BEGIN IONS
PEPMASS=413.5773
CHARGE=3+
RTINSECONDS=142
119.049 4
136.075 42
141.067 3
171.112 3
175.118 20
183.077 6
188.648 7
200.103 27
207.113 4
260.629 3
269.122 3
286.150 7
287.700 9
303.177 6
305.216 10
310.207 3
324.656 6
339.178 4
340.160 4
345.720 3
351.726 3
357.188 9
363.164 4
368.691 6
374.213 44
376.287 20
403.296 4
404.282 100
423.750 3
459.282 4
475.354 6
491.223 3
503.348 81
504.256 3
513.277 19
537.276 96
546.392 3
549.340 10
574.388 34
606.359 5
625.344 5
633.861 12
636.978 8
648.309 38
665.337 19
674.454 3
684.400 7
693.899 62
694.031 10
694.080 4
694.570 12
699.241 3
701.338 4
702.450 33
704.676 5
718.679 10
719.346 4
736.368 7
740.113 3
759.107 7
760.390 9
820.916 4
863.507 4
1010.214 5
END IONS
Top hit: [TMTpro]-VVAQYAQR, 0.99
Monoisotopic mass: 1237.7104 Da; Mass error: -0.2 ppm; Bond coverage: 7 of 7; From protein: Superkiller complex protein 3 (SKIC3, Q6PGP7); Order not shown by the fragments: none
Peak identities: 136.075 [immonium Y], 171.112 [internal VA], 175.118 [y1], 200.103 [internal AQ], 260.629 [y4-17(2+)], 286.150 [y2-17], 303.177 [y2], 324.656 [y5-17(2+)], 357.188 [y3-17], 363.164 [internal AQY], 368.691 [y6(2+)], 374.213 [y3], 376.287 [a1], 404.282 [b1], 475.354 [a2], 491.223 [internal QYAQ], 503.348 [b2], 537.276 [y4], 546.392 [a3], 574.388 [b3], 648.309 [y5-17], 665.337 [y5], 674.454 [a4], 702.450 [b4], 719.346 [y6-17], 736.368 [y6]

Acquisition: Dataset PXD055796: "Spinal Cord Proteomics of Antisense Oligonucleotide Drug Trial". Organism(s): Homo sapiens. Sample details: run type: fraction series; material: spinal cord tissue; extract: high-pH reversed-phase peptide fraction; fraction: 86. Proteolytic enzyme: trypsin. The measurements used Orbitrap Astral as the mass spectrometer and HCD for fragmentation.